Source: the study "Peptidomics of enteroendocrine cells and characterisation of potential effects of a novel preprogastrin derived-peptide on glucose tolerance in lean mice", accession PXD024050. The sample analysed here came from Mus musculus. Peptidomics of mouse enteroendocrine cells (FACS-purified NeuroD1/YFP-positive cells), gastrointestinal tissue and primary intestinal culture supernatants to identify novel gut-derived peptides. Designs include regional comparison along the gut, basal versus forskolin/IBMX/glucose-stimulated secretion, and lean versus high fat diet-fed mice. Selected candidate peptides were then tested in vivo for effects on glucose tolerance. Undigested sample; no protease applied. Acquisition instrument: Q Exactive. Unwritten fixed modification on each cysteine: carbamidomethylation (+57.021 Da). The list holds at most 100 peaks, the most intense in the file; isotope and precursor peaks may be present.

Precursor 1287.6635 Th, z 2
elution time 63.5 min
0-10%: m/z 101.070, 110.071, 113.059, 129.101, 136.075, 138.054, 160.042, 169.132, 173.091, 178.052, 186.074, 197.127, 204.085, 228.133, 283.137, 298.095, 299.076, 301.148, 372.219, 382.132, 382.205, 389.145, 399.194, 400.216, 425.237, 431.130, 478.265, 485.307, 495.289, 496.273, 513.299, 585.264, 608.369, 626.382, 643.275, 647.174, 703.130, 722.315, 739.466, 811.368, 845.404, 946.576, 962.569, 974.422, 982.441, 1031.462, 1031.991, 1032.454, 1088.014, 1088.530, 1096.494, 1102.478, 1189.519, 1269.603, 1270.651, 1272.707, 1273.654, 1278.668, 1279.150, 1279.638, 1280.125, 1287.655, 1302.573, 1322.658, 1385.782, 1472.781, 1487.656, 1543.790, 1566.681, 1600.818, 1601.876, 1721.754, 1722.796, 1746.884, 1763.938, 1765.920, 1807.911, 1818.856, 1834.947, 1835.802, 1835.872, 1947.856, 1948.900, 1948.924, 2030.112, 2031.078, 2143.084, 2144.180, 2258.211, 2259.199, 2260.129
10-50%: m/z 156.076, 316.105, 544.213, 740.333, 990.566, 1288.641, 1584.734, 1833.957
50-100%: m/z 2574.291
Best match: TAQVIILNHPGQISAGYAPVLDCH [firm, 99%]
Mods: only the fixed ones
Mass error: +2.5 ppm
Share of listed intensity explained: 72%
Protein match: Elongation factor 1-alpha 1 (Eef1a1, P10126)
Neutral mass: 2573.312 Da
Order not fixed by the main ion series: T1-A2, N8-H9, P10-Q12
Peak annotations: 101.070 (imm Q); 110.071 (imm H); 136.075 (imm Y); 156.076 (y1); 169.132 (internal PV-CO); 173.091 (b2); 197.127 (internal PV); 228.133 (internal QV); 283.137 (b3-H2O); 298.095 (y2-H2O); 301.148 (b3); 316.105 (y2); 372.219 (a4); 382.205 (b4-H2O); 389.145 (internal LDC); 400.216 (b4); 425.237 (internal PVLD); 431.130 (y3); 485.307 (a5); 495.289 (b5-H2O); 496.273 (b5-NH3); 513.299 (b5); 544.213 (y4); 585.264 (internal PVLDC); 608.369 (b6-H2O); 626.382 (b6); 643.275 (y5); 722.315 (y6-H2O); 739.466 (b7); 740.333 (y6); 811.368 (y7); 962.569 (a9); 974.422 (y8); 990.566 (b9); 1031.462 (y9); 1102.478 (y10); 1189.519 (y11); 1272.707 (b12); 1279.150 (prec-NH3++); 1287.655 (prec++); 1385.782 (b13); 1584.734 (y15); 1746.884 (b17-NH3); 1763.938 (b17); 1948.924 (y18); 2031.078 (b20); 2144.180 (b21); 2259.199 (b22); 2574.291 (prec)